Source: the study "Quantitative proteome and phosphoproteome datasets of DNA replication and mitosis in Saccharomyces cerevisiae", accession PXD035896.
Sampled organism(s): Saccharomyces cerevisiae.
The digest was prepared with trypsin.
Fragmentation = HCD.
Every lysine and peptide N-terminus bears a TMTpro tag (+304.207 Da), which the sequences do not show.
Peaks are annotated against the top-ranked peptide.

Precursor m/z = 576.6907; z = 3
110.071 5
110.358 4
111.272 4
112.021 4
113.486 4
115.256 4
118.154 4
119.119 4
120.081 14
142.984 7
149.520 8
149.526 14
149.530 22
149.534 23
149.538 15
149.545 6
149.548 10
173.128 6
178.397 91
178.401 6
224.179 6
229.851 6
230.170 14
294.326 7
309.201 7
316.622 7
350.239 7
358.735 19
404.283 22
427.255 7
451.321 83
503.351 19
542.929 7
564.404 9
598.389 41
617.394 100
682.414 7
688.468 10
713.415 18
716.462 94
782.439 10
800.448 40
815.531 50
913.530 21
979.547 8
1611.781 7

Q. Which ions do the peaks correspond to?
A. 451.321 -> y1 +K; 598.389 -> y2 +F; 713.415 -> y3 +D; 800.448 -> y4 +S; 913.530 -> y5 +L; 404.283 -> b1 +V; 503.351 -> b2 +V; 617.394 -> b3 +N; 716.462 -> b4 +V; 815.531 -> b5 +V; 782.439 -> y4-H2O; 688.468 -> a4; 120.081 -> F immonium

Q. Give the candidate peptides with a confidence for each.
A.
* VVNVVLSDFK 0.99